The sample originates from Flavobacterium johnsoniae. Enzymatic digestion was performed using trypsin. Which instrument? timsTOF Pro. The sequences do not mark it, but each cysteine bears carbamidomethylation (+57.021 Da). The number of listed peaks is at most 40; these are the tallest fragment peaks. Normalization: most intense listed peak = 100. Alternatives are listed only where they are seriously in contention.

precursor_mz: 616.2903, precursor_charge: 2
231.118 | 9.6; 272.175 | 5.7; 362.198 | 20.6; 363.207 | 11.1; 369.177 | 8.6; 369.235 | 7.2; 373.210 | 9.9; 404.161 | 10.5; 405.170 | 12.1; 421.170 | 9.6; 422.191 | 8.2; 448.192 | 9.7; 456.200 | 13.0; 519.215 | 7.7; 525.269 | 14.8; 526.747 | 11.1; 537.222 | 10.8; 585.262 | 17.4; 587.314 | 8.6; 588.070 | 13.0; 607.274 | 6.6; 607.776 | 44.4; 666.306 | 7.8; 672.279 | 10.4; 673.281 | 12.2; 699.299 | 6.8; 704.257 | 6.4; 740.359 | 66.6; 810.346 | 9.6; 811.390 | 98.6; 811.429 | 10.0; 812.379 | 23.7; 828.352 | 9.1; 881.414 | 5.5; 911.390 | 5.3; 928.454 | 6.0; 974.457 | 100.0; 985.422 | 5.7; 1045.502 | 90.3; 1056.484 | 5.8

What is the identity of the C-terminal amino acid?
Lysine [K].

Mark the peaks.
y3 +SQK (362.198); y4 +Y (525.269); y6 +NT (740.359); y7 +A (811.390); y8 +Y (974.457); y9 +A (1045.502); prec-H2O++ (607.274); prec-NH3++ (607.776)

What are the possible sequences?
WAYANTYSQK
ID confidence: 0.99

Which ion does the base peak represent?
The identity of the m/z 974.457 peak is y8: the last 8 residues (YANTYSQK), charge 1+.

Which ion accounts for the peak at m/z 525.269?
The peak at m/z 525.269 is the ion y4, which here means the last 4 residues (YSQK), charge 1+.

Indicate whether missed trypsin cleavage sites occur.
No missed cleavages.